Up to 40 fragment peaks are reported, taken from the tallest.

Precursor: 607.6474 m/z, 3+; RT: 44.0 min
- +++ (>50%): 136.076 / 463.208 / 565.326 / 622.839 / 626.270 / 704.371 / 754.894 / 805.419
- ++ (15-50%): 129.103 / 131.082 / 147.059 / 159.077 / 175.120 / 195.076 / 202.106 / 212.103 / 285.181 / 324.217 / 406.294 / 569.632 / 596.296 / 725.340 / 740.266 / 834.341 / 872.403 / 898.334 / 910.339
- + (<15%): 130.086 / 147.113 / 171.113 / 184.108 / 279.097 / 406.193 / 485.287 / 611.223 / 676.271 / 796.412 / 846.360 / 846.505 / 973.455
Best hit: NPTTYDSLSIRGNNIR
Posterior probability: 90%
Other contenders: none in contention
Mods: none; Molecular formula: C76H125N25O27; Precursor mass error: +1.5 ppm; Intensity explained: 47%; Backbone bonds with an ion: 7 of 15; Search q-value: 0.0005; Protein match: Small nuclear ribonucleoprotein Sm D1 (SmD1, D7FT15); Species: Ectocarpus siliculosus
Peak assignments: imm Y at 136.076 | y1 at 175.120 | a2 at 184.108 | b2-NH3 at 195.076 | b2 at 212.103 | int. YD at 279.097 | y10++ at 565.326 | y15+++ at 569.632 | y11++ at 622.839 | y12++ at 704.371 | y13++ at 754.894 | y14-H2O++ at 796.412 | y14++ at 805.419

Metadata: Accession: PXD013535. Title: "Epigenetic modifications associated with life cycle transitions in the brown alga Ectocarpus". The sample was obtained from Ectocarpus siliculosus. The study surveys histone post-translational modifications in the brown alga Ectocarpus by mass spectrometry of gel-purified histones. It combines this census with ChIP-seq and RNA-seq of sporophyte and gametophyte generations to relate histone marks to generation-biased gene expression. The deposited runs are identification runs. The digesting enzyme was trypsin. Instrument = Q Exactive HF-X; fragmentation = HCD.